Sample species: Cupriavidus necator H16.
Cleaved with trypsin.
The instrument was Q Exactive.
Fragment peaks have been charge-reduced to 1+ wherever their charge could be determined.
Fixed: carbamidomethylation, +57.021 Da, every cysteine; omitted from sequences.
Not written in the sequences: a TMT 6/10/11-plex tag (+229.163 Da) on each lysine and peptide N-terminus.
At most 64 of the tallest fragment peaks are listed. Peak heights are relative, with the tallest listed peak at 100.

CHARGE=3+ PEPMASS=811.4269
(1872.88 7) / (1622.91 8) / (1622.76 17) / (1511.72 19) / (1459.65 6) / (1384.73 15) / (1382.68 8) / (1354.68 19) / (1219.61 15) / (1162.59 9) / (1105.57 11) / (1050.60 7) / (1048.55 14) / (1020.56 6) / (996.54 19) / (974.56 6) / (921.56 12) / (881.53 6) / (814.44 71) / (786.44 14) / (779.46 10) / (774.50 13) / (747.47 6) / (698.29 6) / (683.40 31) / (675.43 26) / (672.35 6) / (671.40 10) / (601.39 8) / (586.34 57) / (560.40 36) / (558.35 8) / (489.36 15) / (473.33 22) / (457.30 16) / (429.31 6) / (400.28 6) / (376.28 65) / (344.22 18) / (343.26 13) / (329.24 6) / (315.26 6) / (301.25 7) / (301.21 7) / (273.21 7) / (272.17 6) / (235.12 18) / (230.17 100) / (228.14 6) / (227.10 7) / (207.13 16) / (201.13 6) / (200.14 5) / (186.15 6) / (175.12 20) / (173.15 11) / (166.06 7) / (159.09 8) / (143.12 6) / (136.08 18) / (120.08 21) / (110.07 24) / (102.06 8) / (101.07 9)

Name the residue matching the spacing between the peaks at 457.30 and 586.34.
It works out to 129.04, which fits glutamate (E) (residue mass 129.04).

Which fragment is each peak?
102.06	immonium E
110.07	immonium H
120.08	immonium F
136.08	immonium Y
207.13	internal PH-CO
227.10	internal EP
230.17	tag ion
235.12	internal PH
344.22	b1+
376.28	y1+
429.31	a2+
457.30	b2+
489.36	y2+
558.35	a3+
560.40	y3+
586.34	b3+
675.43	y4+
683.40	b4+
774.50	y5+
786.44	a5+
814.44	b5+
921.56	y6+
1020.56	a7+
1048.55	b7+
1050.60	y7+
1105.57	b8+
1162.59	b9+
1219.61	b10+
1354.68	a11+
1382.68	b11+
1384.73	y11+
1511.72	b12+
1872.88	b15+

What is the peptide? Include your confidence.
NLEPMPHGGGYEFVDAIK, 99%

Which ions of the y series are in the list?
y1, y2, y3, y4, y5, y6, y7 and y11.